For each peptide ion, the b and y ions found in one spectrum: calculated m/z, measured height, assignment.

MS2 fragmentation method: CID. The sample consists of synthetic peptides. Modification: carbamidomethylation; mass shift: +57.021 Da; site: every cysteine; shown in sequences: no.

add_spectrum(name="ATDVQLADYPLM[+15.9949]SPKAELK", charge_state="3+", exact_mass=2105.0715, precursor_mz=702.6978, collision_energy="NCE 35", peaks={260.197: (4, "y2"), 288.119: (6, "b3"), 343.216: (2, "y6^2"), 386.732: (1, "y7^2"), 387.187: (10, "b4"), 389.239: (1, "y3"), 460.250: (1, "y8^2"), 460.277: (1, "y4"), 515.246: (7, "b5"), 565.318: (14, "y10^2"), 588.372: (1, "y5"), 628.330: (20, "b6"), 646.850: (24, "y11^2"), 685.424: (8, "y6"), 704.363: (1, "y12^2"), 739.882: (100, "y13^2"), 772.456: (2, "y7"), 796.424: (65, "y14^2"), 814.394: (4, "b8"), 823.908: (1, "b15^2"), 859.427: (1, "b16^2"), 860.453: (77, "y15^2"), 909.987: (17, "y16^2"), 919.492: (1, "y8"), 923.948: (8, "b17^2"), 977.457: (2, "b9"), 980.490: (2, "b18^2"), 1032.576: (1, "y9"), 1074.510: (1, "b10"), 1129.629: (1, "y10"), 1187.594: (1, "b11"), 1292.692: (1, "y11"), 1334.630: (1, "b12"), 1478.756: (1, "y13")})

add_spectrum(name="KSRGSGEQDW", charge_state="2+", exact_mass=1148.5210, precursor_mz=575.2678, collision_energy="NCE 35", peaks={205.097: (3, "y1"), 216.134: (1, "b2"), 320.124: (5, "y2"), 351.680: (2, "b7^2"), 372.235: (1, "b3"), 415.709: (3, "b8^2"), 429.257: (2, "b4"), 448.183: (2, "y3"), 467.704: (1, "y8^2"), 473.223: (100, "b9^2"), 511.220: (2, "y9^2"), 634.247: (1, "y5"), 702.353: (10, "b7"), 721.279: (1, "y6"), 778.300: (1, "y7"), 830.411: (7, "b8"), 934.401: (1, "y8"), 945.438: (4, "b9"), 1021.433: (8, "y9")})

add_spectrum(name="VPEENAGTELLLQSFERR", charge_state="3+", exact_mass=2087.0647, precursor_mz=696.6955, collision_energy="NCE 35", peaks={197.128: (1, "b2"), 304.169: (1, "y4^2"), 326.171: (2, "b3"), 331.220: (3, "y2"), 347.685: (1, "y5^2"), 411.714: (1, "y6^2"), 455.214: (3, "b4"), 460.263: (1, "y3"), 468.257: (1, "y7^2"), 524.799: (2, "y8^2"), 569.257: (2, "b5"), 581.341: (5, "y9^2"), 607.331: (1, "y4"), 640.294: (3, "b6"), 645.862: (5, "y10^2"), 724.896: (52, "y12^2"), 760.415: (29, "y13^2"), 798.363: (1, "b8"), 817.436: (54, "y14^2"), 822.422: (1, "y6"), 881.958: (100, "y15^2"), 927.405: (1, "b9"), 935.506: (1, "y7"), 957.484: (2, "b17^2"), 995.005: (58, "y17^2"), 1040.490: (1, "b10"), 1048.590: (1, "y8"), 1153.573: (1, "b11"), 1161.674: (1, "y9"), 1266.658: (1, "b12"), 1290.716: (1, "y10"), 1391.764: (1, "y11"), 1394.716: (1, "b13"), 1757.859: (1, "b16")})

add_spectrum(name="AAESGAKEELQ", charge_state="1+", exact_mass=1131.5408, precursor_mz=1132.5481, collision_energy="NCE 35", peaks={359.156: (1, "b4"), 389.203: (1, "y3"), 416.178: (2, "b5"), 487.215: (13, "b6"), 518.246: (1, "y4"), 615.310: (10, "b7"), 646.341: (16, "y5"), 717.378: (5, "y6"), 744.352: (26, "b8"), 774.399: (8, "y7"), 861.431: (24, "y8"), 873.395: (46, "b9"), 986.479: (100, "b10"), 990.474: (8, "y9"), 1061.511: (1, "y10")})

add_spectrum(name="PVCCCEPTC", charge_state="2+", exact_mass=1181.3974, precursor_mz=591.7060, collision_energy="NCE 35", peaks={179.048: (8, "y1"), 197.128: (1, "b2"), 280.096: (3, "y2"), 357.159: (3, "b3"), 377.149: (81, "y3"), 506.192: (8, "y4"), 517.190: (3, "b4"), 666.222: (3, "y5"), 677.220: (9, "b5"), 806.263: (100, "b6"), 826.253: (4, "y6"), 903.316: (2, "b7"), 986.283: (3, "y7"), 1004.363: (42, "b8"), 1085.352: (1, "y8")})

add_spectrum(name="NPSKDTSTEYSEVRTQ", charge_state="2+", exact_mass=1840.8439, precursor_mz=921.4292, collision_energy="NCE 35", peaks={299.135: (2, "b3"), 404.225: (24, "y3"), 416.196: (1, "b8^2"), 427.230: (5, "b4"), 503.294: (43, "y4"), 506.241: (1, "y8^2"), 542.257: (11, "b5"), 562.249: (1, "b10^2"), 600.281: (1, "y10^2"), 605.765: (1, "b11^2"), 632.336: (17, "y5"), 643.305: (8, "b6"), 670.286: (1, "b12^2"), 708.318: (1, "y12^2"), 719.368: (54, "y6"), 730.337: (6, "b7"), 772.365: (84, "y13^2"), 797.871: (36, "b14^2"), 815.881: (76, "y14^2"), 831.384: (7, "b8"), 848.395: (27, "b15^2"), 864.408: (65, "y15^2"), 882.432: (75, "y7"), 960.427: (15, "b9"), 1011.474: (38, "y8"), 1112.522: (51, "y9"), 1123.490: (15, "b10"), 1199.554: (57, "y10"), 1210.522: (7, "b11"), 1300.602: (73, "y11"), 1339.565: (15, "b12"), 1415.629: (100, "y12"), 1438.633: (16, "b13"), 1543.724: (25, "y13"), 1594.734: (2, "b14"), 1630.755: (11, "y14"), 1695.782: (1, "b15"), 1727.808: (1, "y15")})

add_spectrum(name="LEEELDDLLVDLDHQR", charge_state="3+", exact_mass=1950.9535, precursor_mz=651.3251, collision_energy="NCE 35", peaks={220.622: (1, "y3^2"), 243.134: (8, "b2"), 278.135: (1, "y4^2"), 303.178: (1, "y2"), 334.677: (1, "y5^2"), 372.177: (2, "b3"), 392.191: (1, "y6^2"), 440.236: (1, "y3"), 441.725: (1, "y7^2"), 498.267: (1, "y8^2"), 501.219: (1, "b4"), 554.809: (1, "y9^2"), 555.263: (1, "y4"), 612.323: (2, "y10^2"), 614.303: (2, "b5"), 668.347: (1, "y5"), 669.836: (11, "y11^2"), 726.378: (12, "y12^2"), 729.330: (1, "b6"), 783.374: (1, "y6"), 790.899: (15, "y13^2"), 825.399: (1, "b14^2"), 844.357: (1, "b7"), 855.421: (100, "y14^2"), 882.443: (1, "y7"), 889.428: (1, "b15^2"), 919.942: (12, "y15^2"), 957.441: (1, "b8"), 995.527: (1, "y8"), 1070.525: (1, "b9"), 1108.611: (1, "y9"), 1169.594: (1, "b10"), 1223.638: (1, "y10"), 1284.621: (1, "b11"), 1338.665: (1, "y11"), 1451.749: (1, "y12"), 1512.732: (1, "b13")})

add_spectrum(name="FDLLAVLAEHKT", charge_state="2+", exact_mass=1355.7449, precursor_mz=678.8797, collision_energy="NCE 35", peaks={248.160: (12, "y2"), 263.103: (15, "b2"), 376.187: (47, "b3"), 385.219: (18, "y3"), 399.229: (1, "y7^2"), 434.748: (2, "y8^2"), 489.271: (15, "b4"), 491.290: (5, "y9^2"), 514.262: (19, "y4"), 547.832: (55, "y10^2"), 555.303: (2, "b10^2"), 560.308: (32, "b5"), 585.299: (52, "y5"), 605.346: (8, "y11^2"), 619.351: (22, "b11^2"), 659.376: (37, "b6"), 698.383: (71, "y6"), 772.460: (33, "b7"), 797.452: (69, "y7"), 843.497: (13, "b8"), 868.489: (100, "y8"), 972.540: (11, "b9"), 981.573: (29, "y9"), 1094.657: (6, "y10"), 1109.599: (29, "b10"), 1209.684: (1, "y11"), 1237.694: (2, "b11")})

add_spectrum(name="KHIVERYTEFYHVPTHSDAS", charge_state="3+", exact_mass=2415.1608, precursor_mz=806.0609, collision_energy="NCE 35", peaks={266.161: (1, "b2"), 292.114: (1, "y3"), 304.182: (1, "b5^2"), 309.130: (1, "y6^2"), 379.146: (2, "y4"), 379.245: (2, "b3"), 382.232: (1, "b6^2"), 407.190: (1, "y8^2"), 463.764: (1, "b7^2"), 475.720: (2, "y9^2"), 478.314: (1, "b4"), 514.288: (1, "b8^2"), 516.205: (4, "y5"), 578.809: (2, "b9^2"), 607.356: (1, "b5"), 617.253: (2, "y6"), 630.786: (5, "y11^2"), 652.343: (7, "b10^2"), 695.307: (2, "y12^2"), 714.305: (34, "y7"), 733.875: (11, "b11^2"), 745.831: (1, "y13^2"), 763.457: (100, "b6"), 813.374: (4, "y8"), 827.363: (1, "y14^2"), 851.939: (68, "b13^2"), 900.465: (2, "b14^2"), 926.521: (1, "b7"), 950.433: (7, "y9"), 950.989: (7, "b15^2"), 969.935: (4, "y16^2"), 1019.469: (23, "y17^2"), 1019.518: (23, "b16^2"), 1027.568: (3, "b8"), 1063.034: (3, "b17^2"), 1076.011: (25, "y18^2"), 1113.496: (2, "y10"), 1144.540: (26, "y19^2"), 1156.611: (5, "b9"), 1260.564: (2, "y11"), 1303.679: (1, "b10"), 1389.607: (1, "y12"), 1466.743: (2, "b11"), 1490.655: (1, "y13"), 1653.718: (1, "y14"), 1702.870: (1, "b13"), 1938.862: (1, "y16")})

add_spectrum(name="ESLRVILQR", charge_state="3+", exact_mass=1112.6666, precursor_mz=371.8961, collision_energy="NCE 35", peaks={152.092: (1, "y2^2"), 175.119: (1, "y1"), 208.634: (6, "y3^2"), 217.082: (1, "b2"), 265.176: (2, "y4^2"), 293.171: (1, "b5^2"), 303.178: (11, "y2"), 314.711: (1, "y5^2"), 330.166: (1, "b3"), 349.713: (1, "b6^2"), 392.761: (2, "y6^2"), 406.255: (1, "b7^2"), 416.262: (100, "y3"), 449.303: (1, "y7^2"), 470.285: (1, "b8^2"), 486.267: (1, "b4"), 492.819: (1, "y8^2"), 529.346: (3, "y4"), 585.336: (1, "b5"), 628.414: (1, "y5"), 698.420: (1, "b6"), 811.504: (1, "b7")})